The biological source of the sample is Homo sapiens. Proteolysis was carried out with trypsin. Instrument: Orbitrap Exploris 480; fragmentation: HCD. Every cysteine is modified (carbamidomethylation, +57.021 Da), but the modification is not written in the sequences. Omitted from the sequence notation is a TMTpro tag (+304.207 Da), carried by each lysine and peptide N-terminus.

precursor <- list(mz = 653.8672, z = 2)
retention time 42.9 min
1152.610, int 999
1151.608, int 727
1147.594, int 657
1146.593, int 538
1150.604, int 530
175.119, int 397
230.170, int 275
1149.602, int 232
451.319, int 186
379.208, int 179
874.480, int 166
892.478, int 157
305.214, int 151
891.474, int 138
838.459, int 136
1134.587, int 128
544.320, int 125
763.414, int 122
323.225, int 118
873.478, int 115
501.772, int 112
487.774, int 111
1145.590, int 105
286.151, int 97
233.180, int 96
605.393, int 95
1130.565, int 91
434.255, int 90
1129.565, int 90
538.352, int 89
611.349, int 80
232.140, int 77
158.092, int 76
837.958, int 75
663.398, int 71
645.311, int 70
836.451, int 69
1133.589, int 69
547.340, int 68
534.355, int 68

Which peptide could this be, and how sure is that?
ELSEQIQR
ID confidence: high, 99%

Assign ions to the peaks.
175.119 is y1, 544.320 is y4, 873.478 is y7, 434.255 is b1, 547.340 is b2, 763.414 is b4, 891.474 is b5, 158.092 is y1-NH3, 286.151 is y2-NH3, 305.214 is tag ion, 892.478 is b5 isotope

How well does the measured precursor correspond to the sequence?
The theoretical value, m/z 653.8679, yields a relative error of -1.1 ppm.

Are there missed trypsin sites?
There are none.

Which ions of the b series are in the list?
b1, b2, b4 and b5.